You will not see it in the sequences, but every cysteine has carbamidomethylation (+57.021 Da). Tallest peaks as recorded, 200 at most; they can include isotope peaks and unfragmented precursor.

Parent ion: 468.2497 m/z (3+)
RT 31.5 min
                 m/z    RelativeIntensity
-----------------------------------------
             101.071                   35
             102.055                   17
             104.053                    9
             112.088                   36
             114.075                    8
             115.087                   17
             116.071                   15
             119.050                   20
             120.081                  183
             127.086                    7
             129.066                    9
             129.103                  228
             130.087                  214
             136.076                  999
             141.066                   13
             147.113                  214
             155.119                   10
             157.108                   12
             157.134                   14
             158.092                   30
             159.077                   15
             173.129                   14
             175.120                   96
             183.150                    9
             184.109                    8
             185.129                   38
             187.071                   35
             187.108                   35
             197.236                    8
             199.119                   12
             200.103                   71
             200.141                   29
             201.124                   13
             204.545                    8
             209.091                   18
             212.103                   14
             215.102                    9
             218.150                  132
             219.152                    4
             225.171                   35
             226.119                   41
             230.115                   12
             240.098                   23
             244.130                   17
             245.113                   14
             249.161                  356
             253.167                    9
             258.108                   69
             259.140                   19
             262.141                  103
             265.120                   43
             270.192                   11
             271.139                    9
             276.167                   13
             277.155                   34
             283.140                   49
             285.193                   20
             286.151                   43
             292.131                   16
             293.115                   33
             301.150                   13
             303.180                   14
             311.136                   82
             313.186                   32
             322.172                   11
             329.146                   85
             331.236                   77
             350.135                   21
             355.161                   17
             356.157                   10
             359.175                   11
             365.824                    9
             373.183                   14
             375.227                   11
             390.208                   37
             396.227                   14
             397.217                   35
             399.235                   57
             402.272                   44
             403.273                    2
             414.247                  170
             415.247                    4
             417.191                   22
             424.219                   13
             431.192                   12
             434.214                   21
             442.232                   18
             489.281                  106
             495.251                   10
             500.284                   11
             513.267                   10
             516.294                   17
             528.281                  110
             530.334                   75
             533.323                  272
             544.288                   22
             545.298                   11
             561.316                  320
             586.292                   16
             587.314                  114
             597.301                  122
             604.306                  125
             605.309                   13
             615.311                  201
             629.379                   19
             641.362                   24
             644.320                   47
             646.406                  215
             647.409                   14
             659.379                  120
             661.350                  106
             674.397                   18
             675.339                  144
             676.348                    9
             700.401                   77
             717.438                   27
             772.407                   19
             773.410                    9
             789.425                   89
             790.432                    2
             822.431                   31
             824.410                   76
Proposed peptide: RIEESIADVNTR 99%
Precursor mass error: +4.3 ppm
Explained intensity: 19%
Bonds covered: 10 of 11
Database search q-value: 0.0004
Observed mass: 1401.727 Da
Order not shown by the fragments: R1-I2
Labelled peaks: 102.055: Imm-E, 112.088: Imm-R-NH3, 127.086: b2-NH3^2+, 157.108: y1-H2O, 158.092: y1-NH3, 175.120: y1, 253.167: b2-NH3, 259.140: y2-NH3, 270.192: b2, 276.167: y2, 373.183: y3-NH3, 390.208: y3, 399.235: b3, 489.281: y4, 500.284: a4, 528.281: b4, 586.292: y5-H2O, 587.314: a5, 597.301: b5-H2O, 604.306: y5, 605.309: y5 isotope, 615.311: b5, 675.339: y6, 676.348: y6 isotope

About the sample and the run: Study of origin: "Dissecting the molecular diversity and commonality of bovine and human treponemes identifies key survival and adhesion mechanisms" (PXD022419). The sample: organism: Treponema sp. T19; material: cell pellet. Cleaved with trypsin. The peptides were measured on Q Exactive.